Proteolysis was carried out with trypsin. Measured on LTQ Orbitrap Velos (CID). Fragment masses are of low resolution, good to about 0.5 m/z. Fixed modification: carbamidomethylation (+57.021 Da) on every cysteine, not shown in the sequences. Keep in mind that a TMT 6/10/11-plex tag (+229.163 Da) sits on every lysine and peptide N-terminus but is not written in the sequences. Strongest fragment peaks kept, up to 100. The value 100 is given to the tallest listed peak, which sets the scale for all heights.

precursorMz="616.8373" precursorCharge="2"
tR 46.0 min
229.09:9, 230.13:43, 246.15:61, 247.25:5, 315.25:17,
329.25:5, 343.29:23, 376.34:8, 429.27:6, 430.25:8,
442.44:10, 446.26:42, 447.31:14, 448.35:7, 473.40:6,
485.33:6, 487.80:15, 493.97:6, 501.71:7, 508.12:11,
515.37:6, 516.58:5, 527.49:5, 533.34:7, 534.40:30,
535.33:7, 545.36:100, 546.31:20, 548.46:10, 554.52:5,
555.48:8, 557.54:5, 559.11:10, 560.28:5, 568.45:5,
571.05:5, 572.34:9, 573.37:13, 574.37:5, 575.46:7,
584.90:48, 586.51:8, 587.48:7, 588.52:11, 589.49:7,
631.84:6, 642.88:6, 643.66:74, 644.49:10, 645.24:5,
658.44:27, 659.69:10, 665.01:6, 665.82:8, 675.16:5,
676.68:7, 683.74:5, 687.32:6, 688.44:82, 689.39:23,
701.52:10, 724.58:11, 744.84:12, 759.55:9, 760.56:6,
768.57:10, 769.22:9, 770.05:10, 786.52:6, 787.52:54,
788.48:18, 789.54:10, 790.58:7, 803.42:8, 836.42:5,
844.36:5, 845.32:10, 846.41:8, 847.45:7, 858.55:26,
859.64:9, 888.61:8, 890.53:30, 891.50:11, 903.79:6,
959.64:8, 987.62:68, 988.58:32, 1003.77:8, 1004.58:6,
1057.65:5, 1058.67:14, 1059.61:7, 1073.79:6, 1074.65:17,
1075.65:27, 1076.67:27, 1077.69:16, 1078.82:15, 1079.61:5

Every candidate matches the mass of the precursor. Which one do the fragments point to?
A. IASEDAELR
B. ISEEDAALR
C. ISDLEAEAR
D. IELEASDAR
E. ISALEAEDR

The peptide is ISDLEAEAR (C).

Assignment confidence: firm
Fragment assignments: 246.15 (y2 +AR), 446.26 (y4 +AE), 688.44 (y6 +LE), 803.42 (y7 +D), 890.53 (y8 +S), 343.29 (b1 +I), 430.25 (b2 +S), 545.36 (b3 +D), 658.44 (b4 +L), 787.52 (b5 +E), 858.55 (b6 +A), 987.62 (b7 +E), 1058.67 (b8 +A), 429.27 (y4-17), 315.25 (a1), 447.31 (y4 isotope), 546.31 (b3 isotope), 689.39 (y6 isotope), 788.48 (b5 isotope), 859.64 (b6 isotope), 891.50 (y8 isotope), 988.58 (b7 isotope), 1059.61 (b8 isotope)